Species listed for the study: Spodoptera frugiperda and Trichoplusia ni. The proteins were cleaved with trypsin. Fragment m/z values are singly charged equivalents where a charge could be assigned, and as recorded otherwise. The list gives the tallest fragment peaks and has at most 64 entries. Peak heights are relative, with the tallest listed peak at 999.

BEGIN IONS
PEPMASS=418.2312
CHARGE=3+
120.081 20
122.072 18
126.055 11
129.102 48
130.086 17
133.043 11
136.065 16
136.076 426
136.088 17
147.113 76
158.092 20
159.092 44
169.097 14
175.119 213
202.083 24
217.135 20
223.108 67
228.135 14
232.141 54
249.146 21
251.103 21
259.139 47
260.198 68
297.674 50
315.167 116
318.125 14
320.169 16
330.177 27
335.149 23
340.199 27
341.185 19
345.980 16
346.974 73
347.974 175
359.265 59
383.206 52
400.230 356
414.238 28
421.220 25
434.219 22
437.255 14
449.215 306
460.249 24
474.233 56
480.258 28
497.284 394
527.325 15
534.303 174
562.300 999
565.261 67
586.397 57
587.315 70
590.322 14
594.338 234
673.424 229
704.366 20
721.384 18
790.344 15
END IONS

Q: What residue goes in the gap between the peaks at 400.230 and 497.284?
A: Here the gap is 97.054, a match for proline (P) with its residue mass of 97.053.

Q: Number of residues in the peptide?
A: Number of residues: 11.

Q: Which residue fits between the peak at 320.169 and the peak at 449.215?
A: The peaks are 129.046 apart, matching glutamate (E) with residue mass 129.043.

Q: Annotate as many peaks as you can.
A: 562.300 b4, 136.076 immonium Y, 497.284 y5, 400.230 y4, 449.215 b3, 594.338 y6, 175.119 y1, 534.303 a4, 232.141 y2, 383.206 y4-17, 297.674 y6(2+), 480.258 y5-17, 330.177 b5(2+), 421.220 a3, 249.146 y5(2+), 158.092 y1-17, 320.169 b2, 169.097 internal-PA

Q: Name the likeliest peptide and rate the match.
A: RYELPPPPAGR
How sure: 99%

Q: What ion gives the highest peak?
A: The annotation at m/z 562.300 is b4, which stands for the first 4 residues (RYEL), charge 1+.

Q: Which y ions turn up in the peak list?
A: y1, y2, y4, y5 and y6.

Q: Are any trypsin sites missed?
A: It contains 1, located after R1.

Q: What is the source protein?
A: Pre-mRNA-splicing factor SPF27 (SFRICE_009170, A0A2H1WFY7, Spodoptera frugiperda), residues 80 to 90; it is shared, with other genes numbering 2.